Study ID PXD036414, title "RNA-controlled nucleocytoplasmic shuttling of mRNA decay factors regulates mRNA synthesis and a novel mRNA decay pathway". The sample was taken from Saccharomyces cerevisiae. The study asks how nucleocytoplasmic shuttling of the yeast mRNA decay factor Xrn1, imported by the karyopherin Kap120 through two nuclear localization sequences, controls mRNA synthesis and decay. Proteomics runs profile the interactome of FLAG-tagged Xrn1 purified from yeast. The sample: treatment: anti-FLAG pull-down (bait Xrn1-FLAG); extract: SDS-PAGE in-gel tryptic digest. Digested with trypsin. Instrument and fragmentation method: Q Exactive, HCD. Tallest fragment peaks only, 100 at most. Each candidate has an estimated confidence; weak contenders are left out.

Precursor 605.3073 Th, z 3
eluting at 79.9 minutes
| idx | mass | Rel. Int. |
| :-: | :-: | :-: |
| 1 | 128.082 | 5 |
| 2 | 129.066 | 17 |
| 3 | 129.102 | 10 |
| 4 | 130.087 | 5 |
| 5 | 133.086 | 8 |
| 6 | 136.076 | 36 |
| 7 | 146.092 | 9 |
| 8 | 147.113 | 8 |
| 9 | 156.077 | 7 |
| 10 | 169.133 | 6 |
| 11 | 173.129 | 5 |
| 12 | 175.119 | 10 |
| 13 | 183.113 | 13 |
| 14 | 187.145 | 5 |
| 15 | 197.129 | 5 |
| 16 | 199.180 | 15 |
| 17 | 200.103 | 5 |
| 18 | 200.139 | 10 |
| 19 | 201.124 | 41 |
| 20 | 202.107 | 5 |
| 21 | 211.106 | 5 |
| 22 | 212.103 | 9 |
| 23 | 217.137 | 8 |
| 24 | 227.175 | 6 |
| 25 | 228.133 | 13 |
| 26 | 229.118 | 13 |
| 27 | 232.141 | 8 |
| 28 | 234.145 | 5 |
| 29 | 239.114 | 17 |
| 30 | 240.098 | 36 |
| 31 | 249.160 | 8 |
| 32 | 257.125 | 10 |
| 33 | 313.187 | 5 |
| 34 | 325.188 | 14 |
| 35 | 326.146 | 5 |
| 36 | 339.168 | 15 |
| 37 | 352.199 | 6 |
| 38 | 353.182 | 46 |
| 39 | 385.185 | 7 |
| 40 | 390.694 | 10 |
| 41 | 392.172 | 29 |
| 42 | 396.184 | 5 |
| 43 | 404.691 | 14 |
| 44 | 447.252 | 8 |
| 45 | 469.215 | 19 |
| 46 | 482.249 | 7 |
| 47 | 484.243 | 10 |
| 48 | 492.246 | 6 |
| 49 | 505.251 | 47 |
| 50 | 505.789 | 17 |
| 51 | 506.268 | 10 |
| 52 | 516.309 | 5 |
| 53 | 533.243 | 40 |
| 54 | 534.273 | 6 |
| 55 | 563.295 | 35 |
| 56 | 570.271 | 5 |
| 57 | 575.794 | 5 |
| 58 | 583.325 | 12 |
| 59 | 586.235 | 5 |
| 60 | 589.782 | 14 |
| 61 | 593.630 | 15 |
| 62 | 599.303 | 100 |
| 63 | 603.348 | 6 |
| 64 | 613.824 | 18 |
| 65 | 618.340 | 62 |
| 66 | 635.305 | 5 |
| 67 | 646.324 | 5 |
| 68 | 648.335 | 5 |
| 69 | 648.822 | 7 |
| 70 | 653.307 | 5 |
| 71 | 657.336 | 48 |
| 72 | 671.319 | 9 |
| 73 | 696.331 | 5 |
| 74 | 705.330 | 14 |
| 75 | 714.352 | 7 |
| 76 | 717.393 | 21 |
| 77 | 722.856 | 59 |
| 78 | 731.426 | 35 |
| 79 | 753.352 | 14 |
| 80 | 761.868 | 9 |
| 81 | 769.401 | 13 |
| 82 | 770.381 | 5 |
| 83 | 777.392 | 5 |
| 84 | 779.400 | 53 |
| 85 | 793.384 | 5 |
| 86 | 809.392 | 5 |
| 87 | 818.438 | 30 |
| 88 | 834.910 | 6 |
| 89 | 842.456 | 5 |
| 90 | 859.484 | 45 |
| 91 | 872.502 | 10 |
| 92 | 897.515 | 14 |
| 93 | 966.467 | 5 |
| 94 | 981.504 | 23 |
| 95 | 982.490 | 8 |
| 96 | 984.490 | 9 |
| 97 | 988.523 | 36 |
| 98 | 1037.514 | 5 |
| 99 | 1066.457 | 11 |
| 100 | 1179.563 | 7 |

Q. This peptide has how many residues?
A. It has 15 residues.

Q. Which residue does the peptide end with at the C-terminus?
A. Arginine (R)

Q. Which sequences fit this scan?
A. QQLMSTHEQILIC(+57.02)GR - 0.99

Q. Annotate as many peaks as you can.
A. 175.119: y1 | 199.180: int. IL-CO | 227.175: int. IL | 232.141: y2 | 239.114: b2-H2O | 240.098: b2-NH3 | 257.125: b2 | 326.146: int. STH | 352.199: b3-H2O | 353.182: b3-NH3 | 392.172: y3 | 404.691: b7-H2O(2+) | 469.215: b8-H2O(2+) | 505.251: y4 | 533.243: b9-H2O(2+) | 563.295: y9(2+) | 570.271: b5-H2O | 589.782: b10-H2O(2+) | 599.303: p-H2O(3+) | 613.824: y10(2+) | 618.340: y5 | 646.324: b11-H2O(2+) | 648.335: y11-H2O(2+) | 648.822: y11-NH3(2+) | 657.336: y11(2+) | 671.319: b6-H2O | 722.856: y12(2+) | 731.426: y6 | 779.400: y13(2+) | 834.910: y14-NH3(2+) | 842.456: y7-NH3 | 859.484: y7 | 988.523: y8 | 1066.457: b9-NH3

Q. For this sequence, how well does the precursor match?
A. Since the calculated m/z is 605.3064, the error works out to +1.4 ppm.

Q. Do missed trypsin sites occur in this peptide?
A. There are none.